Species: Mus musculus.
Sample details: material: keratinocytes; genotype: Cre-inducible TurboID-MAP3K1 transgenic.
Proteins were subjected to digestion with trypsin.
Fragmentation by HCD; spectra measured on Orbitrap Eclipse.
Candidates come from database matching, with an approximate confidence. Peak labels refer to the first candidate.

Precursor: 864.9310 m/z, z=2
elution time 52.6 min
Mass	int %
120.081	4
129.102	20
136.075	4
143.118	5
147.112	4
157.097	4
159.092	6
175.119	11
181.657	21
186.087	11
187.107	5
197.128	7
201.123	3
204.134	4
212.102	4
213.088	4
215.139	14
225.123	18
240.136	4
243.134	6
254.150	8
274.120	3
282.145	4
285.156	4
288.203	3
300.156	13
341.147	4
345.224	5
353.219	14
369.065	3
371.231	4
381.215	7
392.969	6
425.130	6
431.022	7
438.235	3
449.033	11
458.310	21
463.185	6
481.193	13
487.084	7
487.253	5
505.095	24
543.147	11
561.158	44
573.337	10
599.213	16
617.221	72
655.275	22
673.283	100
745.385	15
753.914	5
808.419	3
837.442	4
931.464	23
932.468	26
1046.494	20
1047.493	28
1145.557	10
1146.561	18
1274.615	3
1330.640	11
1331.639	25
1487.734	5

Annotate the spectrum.
* 932.468 = y8 M+1
* 931.464 = y8
* 458.310 = y4
* 1046.494 = y9
* 225.123 = b2-H2O
* 745.385 = y7
* 215.139 = a2
* 300.156 = b3
* 1330.640 = y12
* 175.119 = y1
* 1145.557 = y10
* 573.337 = y5
* 381.215 = b4-H2O
* 243.134 = b2
* 159.092 = imm W
* 345.224 = y3
* 285.156 = int. VGQ
* 282.145 = b3-H2O
* 438.235 = b5-H2O
* 288.203 = y2

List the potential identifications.
ELGVGQVDWGDDLGLR - 99%